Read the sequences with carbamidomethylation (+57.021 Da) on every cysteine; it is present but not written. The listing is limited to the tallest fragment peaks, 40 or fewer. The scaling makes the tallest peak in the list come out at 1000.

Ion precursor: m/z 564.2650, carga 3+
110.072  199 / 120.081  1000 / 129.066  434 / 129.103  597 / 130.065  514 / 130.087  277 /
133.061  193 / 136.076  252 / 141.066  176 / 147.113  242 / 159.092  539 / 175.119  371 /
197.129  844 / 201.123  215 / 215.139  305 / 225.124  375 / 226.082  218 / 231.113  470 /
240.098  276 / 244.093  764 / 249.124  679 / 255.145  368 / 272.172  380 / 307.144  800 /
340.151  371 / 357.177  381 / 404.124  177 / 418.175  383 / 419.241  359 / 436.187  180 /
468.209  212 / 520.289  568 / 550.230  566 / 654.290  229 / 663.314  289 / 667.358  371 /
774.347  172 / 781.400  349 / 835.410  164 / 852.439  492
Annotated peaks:
- y1+, 147.11
- y2+, 307.14
- y3+, 436.19
- y4+, 550.23
- y5+, 663.31
- y1-H2O+, 129.10
- y1-NH3+, 130.09
- y3-H2O+, 418.18
- y6-NH3+, 774.35
- b2-H2O+, 225.12
- b3-H2O+, 340.15
- b4-H2O+, 468.21
- b5-H2O+, 654.29
- a2+, 215.14
- int. LDQ, 357.18
- int. NEC, 404.12
- immonium W, 159.09
Candidate: ELDQWVEQLNECK (90%)
Elemental formula: C72H111N19O26S
Error: +3.7 ppm
Matched intensity: 39%
Bonds covered: 5 of 12
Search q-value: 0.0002
Order not fixed by the main ion series: E1-Q8

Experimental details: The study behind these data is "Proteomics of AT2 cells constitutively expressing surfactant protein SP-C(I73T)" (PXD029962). The biological source of the sample is Mus musculus. Conditions of this sample: strain: C57BL/6J; material: isolated lung alveolar type 2 cells; genotype: Sftpc I73T knock-in (I73T/CreERT). Digestion was done with trypsin. These are HCD spectra acquired on Q Exactive HF.